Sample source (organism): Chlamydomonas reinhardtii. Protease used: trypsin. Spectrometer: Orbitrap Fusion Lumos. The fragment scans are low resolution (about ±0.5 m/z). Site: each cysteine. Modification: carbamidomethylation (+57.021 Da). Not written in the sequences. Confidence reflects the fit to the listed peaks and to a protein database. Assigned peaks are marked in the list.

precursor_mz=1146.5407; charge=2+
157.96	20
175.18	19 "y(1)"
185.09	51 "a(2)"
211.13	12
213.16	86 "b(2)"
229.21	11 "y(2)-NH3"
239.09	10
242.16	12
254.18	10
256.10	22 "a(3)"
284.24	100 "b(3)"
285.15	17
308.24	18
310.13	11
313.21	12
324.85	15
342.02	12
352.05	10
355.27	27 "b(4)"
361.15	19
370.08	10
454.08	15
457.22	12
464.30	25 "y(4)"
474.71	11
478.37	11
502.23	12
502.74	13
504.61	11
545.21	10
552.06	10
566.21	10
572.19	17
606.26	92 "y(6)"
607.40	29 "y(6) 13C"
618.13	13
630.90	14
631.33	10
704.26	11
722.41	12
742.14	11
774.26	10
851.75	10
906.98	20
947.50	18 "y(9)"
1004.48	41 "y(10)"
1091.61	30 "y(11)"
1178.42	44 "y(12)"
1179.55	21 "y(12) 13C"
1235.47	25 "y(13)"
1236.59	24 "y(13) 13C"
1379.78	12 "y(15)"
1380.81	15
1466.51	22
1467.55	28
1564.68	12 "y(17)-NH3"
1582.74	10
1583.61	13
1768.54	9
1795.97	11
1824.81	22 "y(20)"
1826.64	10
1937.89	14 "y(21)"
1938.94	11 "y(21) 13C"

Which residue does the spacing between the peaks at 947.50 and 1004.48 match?
The match is glycine (G): gap 56.98, residue mass 57.02.

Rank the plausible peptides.
VLAAIGGEDSGSGSSGPEDAAAFAR 0.99

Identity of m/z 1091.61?
The peak at m/z 1091.61 is y(11): the last 11 residues (SGPEDAAAFAR), charge 1+.

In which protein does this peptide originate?
Chitinase (CHLRE_10g458350v5, A0A2K3DBP7), residues 992 to 1016.

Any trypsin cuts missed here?
Zero missed sites.

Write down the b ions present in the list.
b2, b3 and b4.